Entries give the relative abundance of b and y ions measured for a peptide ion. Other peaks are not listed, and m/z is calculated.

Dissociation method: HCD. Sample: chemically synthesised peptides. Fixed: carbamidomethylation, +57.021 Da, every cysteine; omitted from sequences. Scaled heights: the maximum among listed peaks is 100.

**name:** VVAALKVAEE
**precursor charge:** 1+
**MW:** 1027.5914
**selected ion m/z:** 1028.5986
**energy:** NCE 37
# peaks
'148.060','1' y1
'199.144','41' b2
'270.181','100' b3
'341.218','64' b4
'454.302','12' b5
'575.304','8' y5
'582.397','5' b6
'681.466','14' b7
'688.388','1' y6
'752.503','3' b8

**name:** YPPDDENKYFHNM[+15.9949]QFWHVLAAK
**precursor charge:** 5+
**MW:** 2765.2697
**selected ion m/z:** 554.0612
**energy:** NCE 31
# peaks
'147.113','100' y1
'218.150','21' y2
'261.123','51' b2
'289.187','28' y3
'319.703','26' y6²⁺
'402.271','62' y4
'499.919','20' y12³⁺
'501.340','45' y5
'548.942','28' y13³⁺
'603.296','37' y14³⁺
'638.398','58' y6
'765.365','33' y18³⁺
'824.478','36' y7

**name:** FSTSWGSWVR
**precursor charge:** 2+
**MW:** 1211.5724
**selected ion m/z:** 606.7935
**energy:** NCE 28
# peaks
'175.119','9' y1
'235.108','25' b2
'274.187','5' y2
'336.155','2' b3
'395.703','9' y6²⁺
'423.187','4' b4
'439.219','4' y7²⁺
'460.267','5' y3
'489.743','6' y8²⁺
'547.299','15' y4
'604.320','100' y5
'609.267','1' b5
'790.399','71' y6
'877.432','61' y7
'978.479','63' y8
'1065.511','29' y9

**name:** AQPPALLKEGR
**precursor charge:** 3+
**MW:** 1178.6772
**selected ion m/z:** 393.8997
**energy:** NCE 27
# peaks
'175.119','3' y1
'181.095','1' y3²⁺
'200.103','17' b2
'232.140','5' y2
'361.183','3' y3
'442.272','36' y8²⁺
'489.278','5' y4
'490.798','100' y9²⁺
'602.362','5' y5
'715.446','2' y6
'786.483','4' y7
'883.536','8' y8